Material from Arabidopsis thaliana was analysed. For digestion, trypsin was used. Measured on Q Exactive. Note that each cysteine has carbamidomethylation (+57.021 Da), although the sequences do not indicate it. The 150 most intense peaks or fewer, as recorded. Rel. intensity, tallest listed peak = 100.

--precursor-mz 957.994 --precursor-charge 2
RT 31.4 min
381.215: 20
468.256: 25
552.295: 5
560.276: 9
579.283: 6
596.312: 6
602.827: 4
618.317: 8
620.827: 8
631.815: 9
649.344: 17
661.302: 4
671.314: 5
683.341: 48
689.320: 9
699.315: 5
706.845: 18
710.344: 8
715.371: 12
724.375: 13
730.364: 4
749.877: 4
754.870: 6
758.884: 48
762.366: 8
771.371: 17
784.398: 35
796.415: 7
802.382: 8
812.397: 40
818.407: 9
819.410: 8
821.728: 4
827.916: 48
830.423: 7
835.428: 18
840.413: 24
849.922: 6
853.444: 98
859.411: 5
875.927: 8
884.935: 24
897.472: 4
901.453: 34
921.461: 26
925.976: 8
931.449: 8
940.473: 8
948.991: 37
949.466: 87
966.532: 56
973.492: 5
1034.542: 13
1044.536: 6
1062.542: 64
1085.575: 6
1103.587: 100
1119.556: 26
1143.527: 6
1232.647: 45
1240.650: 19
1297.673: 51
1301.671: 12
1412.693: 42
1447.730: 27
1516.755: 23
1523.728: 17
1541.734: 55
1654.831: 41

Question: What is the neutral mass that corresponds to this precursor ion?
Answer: Taking the proton mass 1.00728 off the m/z and then multiplying by 2 gives 1913.973 Da.

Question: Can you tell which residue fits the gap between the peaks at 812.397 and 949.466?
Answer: Measured gap 137.069 versus residue mass 137.059: a match to histidine (H).

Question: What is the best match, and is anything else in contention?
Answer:
1. IFLEDGHHIGISQSYAK, confident, 99%

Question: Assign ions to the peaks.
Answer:
381.215 → y3
468.256 → y4
552.295 → y10++
560.276 → b10++
579.283 → y5-NH3
596.312 → y5
618.317 → b5
620.827 → y11++
649.344 → y12++
683.341 → y6
706.845 → y13++
715.371 → b13-H2O++
724.375 → b13++
758.884 → b14-H2O++
762.366 → y14-H2O++
771.371 → y14++
784.398 → a7
796.415 → y7
812.397 → b7
827.916 → y15++
835.428 → y8-H2O
840.413 → b15-H2O++
853.444 → y8
875.927 → b16-H2O++
884.935 → b16++
901.453 → y16++
921.461 → a8
931.449 → b8-H2O
948.991 → precursor-H2O++
949.466 → b8
966.532 → y9
1034.542 → a9
1044.536 → b9-H2O
1062.542 → b9
1085.575 → y10-H2O
1103.587 → y10
1119.556 → b10
1232.647 → b11
1240.650 → y11
1297.673 → y12
1301.671 → b12-H2O
1412.693 → y13
1447.730 → b13
1516.755 → b14-H2O
1523.728 → y14-H2O
1541.734 → y14
1654.831 → y15